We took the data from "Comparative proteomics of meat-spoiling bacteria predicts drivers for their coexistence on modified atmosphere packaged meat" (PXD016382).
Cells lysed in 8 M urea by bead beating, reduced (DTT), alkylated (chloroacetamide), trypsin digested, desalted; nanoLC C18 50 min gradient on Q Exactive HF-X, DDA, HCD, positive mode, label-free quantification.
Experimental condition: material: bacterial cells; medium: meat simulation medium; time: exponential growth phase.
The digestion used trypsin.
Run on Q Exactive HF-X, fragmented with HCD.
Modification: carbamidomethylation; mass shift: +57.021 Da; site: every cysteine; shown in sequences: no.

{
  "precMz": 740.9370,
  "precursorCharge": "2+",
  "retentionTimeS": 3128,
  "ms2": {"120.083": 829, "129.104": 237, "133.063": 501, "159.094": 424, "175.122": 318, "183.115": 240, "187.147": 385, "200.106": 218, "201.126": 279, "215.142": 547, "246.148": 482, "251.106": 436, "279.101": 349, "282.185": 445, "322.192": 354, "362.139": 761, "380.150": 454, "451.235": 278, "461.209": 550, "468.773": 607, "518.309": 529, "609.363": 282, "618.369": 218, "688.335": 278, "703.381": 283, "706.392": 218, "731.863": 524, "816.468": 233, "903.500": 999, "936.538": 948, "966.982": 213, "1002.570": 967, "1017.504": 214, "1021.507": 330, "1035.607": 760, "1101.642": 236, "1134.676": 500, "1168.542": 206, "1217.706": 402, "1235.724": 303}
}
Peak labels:
y1	133.06
y2	246.15
b8(2+)	468.77
b9(2+)	518.31
b11-H2O(2+)	609.36
b11(2+)	618.37
b8	936.54
b9	1035.61
b10	1134.68
b11-H2O	1217.71
b11	1235.72
Match: INNRPELVVVTLN (fairly confident)
Mods: none; Formula: C65H113N19O20; Error: +12.5 ppm; Intensity explained: 32%; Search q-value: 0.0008; Residues the ladder does not order: I1-V8